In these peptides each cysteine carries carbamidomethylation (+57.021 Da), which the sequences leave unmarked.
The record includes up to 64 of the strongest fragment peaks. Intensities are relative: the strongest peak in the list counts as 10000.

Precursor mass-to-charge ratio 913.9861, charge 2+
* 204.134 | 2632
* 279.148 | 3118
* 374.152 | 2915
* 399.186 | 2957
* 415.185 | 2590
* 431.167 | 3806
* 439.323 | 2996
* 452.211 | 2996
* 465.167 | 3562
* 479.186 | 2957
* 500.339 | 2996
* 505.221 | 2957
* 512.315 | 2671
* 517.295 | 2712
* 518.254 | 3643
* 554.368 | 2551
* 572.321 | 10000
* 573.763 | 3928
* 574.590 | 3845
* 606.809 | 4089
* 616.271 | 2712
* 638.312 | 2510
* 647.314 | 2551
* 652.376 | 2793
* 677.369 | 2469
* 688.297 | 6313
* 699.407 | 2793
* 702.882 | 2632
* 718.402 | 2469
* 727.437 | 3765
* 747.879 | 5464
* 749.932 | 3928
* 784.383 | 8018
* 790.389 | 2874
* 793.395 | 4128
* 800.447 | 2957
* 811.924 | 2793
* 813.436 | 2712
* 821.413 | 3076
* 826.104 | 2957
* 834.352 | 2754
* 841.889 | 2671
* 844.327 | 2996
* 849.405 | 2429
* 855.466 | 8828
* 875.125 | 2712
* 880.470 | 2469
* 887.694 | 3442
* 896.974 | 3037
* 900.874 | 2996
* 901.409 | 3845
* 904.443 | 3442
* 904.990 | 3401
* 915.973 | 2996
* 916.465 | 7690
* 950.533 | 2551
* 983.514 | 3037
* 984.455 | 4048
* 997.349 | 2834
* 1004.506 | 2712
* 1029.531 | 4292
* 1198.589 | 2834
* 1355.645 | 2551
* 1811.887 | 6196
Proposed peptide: LLIVDATDMGLNPGEIR
How sure: low, 60%
Alternatives: something else [low, 40%]
Precursor neutral mass: 1825.958 Da
What each peak is: 855.466 (y8); 439.323 (b4); 1029.531 (b10); 904.990 (p-H2O^2)

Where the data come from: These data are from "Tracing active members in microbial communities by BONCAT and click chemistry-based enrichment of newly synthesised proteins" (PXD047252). The study's record names Saccharomyces cerevisiae and Escherichia coli str. K-12 substr. W3110. Conditions of this sample: extract: newly synthesised protein eluate (amino acid-blocked streptavidin beads). Enzyme used for proteolysis: trypsin. Run on Bruker Daltonics timsTOF series.